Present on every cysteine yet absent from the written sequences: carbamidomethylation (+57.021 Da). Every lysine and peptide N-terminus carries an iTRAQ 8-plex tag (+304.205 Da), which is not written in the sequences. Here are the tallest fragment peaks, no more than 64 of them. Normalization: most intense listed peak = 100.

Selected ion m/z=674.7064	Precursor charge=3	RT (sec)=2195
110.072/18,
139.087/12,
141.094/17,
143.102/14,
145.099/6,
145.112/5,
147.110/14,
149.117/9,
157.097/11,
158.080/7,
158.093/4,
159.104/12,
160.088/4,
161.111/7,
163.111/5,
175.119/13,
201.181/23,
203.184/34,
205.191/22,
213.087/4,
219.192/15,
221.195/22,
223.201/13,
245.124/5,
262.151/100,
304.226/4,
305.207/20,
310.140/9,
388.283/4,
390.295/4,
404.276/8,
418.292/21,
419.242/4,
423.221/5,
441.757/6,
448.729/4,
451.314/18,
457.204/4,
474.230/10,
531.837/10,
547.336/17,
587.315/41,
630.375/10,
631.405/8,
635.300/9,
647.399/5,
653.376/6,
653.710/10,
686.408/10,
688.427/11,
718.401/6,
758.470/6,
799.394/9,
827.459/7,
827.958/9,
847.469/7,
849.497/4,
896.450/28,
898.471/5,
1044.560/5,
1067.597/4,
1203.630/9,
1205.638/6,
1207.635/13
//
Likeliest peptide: LEM(+15.99)KPPDIPDSR
Chance of being right: 99%
Competing matches: none
PTMs: oxidation on M3; Formula: C74[13C]14H148N22[15N]2O27S; Monoisotopic mass: 2021.1077 Da; Backbone bonds with an ion: 8 of 11; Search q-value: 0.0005; Protein match: Titin (A0A480SN35); Residues: 4397-4408; Precursor neutral mass: 2021.097 Da; Residues the ladder does not order: M3-K4, P6-D7, P9-D10
Marked peaks: 158.093 (y1-NH3) | 175.119 (y1) | 245.124 (y2-NH3) | 262.151 (y2) | 310.140 (int(PPD)) | 390.295 (a1) | 418.292 (b1) | 423.221 (int(PPDI)) | 448.729 (y8 2+) | 457.204 (y4-NH3) | 474.230 (y4) | 547.336 (b2) | 587.315 (y5) | 630.375 (b3-CH4SO) | 635.300 (int(PPDIPD)) | 653.376 (parent-CH4SO 3+) | 653.710 (parent-CH4SO 3+ isotope) | 718.401 (b7 2+) | 799.394 (y7) | 896.450 (y8)

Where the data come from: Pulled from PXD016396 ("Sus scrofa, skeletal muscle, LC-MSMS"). The specimen is from Sus scrofa domesticus. The sample: run type: fraction series; strain: Duroc x Landrace x Large White crossbred; material: longissimus dorsi skeletal muscle; multiplexed diets: control (1.31% lysine), lysine deficiency (0.83% lysine), lysine rescue, pooled reference; fraction: 10. The protease here was trypsin. Tandem mass spectra were obtained on Orbitrap Fusion by means of HCD fragmentation.